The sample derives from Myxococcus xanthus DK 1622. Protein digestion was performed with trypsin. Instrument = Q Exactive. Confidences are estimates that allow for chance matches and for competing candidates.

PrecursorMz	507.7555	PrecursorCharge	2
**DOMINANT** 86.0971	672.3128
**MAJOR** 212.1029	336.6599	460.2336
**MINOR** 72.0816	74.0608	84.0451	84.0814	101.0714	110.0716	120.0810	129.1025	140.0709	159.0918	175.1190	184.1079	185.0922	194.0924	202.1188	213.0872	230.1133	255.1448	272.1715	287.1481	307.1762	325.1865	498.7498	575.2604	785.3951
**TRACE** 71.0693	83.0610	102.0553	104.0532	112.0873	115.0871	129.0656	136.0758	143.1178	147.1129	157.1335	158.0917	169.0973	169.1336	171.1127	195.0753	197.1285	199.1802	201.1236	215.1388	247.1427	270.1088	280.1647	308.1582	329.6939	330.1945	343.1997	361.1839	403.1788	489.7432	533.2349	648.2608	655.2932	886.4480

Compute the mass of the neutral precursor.
First m/z − 1.00728, then × 2: 1013.496 Da.

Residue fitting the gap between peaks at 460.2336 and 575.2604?
The residue mass of aspartate (D) is 115.0269, which matches the gap of 115.0268.

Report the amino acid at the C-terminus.
R, arginine.

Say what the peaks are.
74.0608,imm(T)
84.0451,imm(Q-NH3)
86.0971,imm(L/I)
101.0714,a1+
104.0532,imm(M)
112.0873,imm(R-NH3)
158.0917,y1-NH3+
175.1190,y1+
197.1285,internal TL-H2O
202.1188,a2+
212.1029,b2-H2O+
213.0872,b2-NH3+
215.1388,internal TL
230.1133,b2+
255.1448,y2-NH3+
270.1088,internal PDG
272.1715,y2+
325.1865,b3-H2O+
336.6599,y6++
343.1997,b3+
460.2336,y4+
498.7498,precursor-H2O++
575.2604,y5+
655.2932,y6-NH3+
672.3128,y6+
785.3951,y7+
886.4480,y8+

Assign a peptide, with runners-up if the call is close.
{"QTLPDGMPR": "high, 99%"}

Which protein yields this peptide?
Uncharacterized protein (MXAN_0454, Q1DF49), residues 65 to 73.

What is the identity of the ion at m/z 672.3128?
Assignment for m/z 672.3128: y6+, i.e. the last 6 residues (PDGMPR), charge 1+.

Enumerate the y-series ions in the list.
y1, y2, y4, y5, y6, y7 and y8.

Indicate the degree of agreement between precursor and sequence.
0.0 ppm, based on a calculated m/z of 507.7555.